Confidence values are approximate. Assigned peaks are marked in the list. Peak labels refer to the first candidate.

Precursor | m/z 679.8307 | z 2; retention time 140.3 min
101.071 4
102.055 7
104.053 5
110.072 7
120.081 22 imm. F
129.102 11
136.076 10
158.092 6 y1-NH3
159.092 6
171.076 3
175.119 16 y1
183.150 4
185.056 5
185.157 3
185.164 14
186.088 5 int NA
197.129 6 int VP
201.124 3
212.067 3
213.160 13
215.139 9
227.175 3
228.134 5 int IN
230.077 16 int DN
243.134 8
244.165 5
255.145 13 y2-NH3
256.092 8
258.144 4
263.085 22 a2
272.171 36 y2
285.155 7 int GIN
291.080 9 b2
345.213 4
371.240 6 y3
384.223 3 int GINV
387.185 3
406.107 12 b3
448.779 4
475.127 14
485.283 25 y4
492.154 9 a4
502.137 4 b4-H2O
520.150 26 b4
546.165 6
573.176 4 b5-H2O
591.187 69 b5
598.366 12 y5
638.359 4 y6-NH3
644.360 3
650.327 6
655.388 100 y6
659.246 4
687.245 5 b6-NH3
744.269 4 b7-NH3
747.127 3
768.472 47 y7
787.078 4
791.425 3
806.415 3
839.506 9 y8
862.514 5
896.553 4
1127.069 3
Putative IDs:
#1 C[Pyro-carbamidomethyl]FDNALGINVPR (more likely than not, 75%)

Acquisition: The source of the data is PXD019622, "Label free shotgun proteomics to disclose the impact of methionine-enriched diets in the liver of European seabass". Organism: Dicentrarchus labrax. The protease used was trypsin. Run on Q Exactive.